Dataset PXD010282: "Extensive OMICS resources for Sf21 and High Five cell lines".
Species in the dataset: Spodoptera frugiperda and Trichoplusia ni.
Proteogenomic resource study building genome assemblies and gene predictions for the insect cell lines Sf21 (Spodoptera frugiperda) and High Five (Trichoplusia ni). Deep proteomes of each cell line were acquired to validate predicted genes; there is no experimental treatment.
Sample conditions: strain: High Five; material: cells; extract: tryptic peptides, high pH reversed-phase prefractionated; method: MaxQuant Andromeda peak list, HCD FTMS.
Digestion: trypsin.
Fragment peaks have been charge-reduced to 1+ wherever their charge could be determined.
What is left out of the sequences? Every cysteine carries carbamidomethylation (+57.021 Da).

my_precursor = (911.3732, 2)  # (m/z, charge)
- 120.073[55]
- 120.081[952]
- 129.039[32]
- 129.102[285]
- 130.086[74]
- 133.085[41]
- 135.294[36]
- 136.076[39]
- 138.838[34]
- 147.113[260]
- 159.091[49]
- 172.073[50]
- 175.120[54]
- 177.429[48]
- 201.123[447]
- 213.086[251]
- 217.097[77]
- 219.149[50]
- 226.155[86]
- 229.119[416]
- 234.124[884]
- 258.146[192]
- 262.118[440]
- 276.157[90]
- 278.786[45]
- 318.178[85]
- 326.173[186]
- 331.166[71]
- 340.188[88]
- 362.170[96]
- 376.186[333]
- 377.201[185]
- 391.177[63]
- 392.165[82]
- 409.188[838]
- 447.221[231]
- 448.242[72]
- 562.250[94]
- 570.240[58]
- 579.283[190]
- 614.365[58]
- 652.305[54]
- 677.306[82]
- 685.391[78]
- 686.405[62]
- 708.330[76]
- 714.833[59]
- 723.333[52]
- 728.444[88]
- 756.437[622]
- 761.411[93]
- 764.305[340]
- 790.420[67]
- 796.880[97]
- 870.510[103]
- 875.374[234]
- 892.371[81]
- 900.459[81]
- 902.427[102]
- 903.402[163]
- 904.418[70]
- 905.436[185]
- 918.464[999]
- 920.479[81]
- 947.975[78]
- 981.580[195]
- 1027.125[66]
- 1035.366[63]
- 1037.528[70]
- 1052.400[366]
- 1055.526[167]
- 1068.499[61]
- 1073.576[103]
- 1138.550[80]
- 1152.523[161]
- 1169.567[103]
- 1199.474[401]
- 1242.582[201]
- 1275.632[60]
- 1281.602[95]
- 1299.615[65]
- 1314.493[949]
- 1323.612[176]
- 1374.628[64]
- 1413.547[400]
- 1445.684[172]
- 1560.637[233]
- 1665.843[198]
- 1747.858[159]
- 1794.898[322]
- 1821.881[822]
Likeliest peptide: NFFVDFCQSDDEGNK 99%
Elemental formula: C78H108N20O29S
Theoretical neutral mass: 1820.7312 Da
Matched intensity: 41%
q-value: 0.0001
Protein match: DNA replication licensing factor MCM7 (LOC113492876, A0A7E5VDN0)
Protein's organism: Trichoplusia ni
Measured neutral mass: 1820.732 Da
Order not shown by the fragments: N1-F2, S9-D10, G13-N14
Fragment annotation: 120.081 is imm F, 129.102 is y1-18, 130.086 is y1-17, 147.113 is y1, 234.124 is a2, 262.118 is b2, 318.178 is y3, 362.170 is int(FVD), 391.177 is b3-18, 392.165 is b3-17, 409.188 is b3, 447.221 is y4, 562.250 is y5, 764.305 is y7, 892.371 is y8, 1035.366 is y9-17, 1052.400 is y9, 1199.474 is y10, 1314.493 is y11, 1413.547 is y12, 1560.637 is y13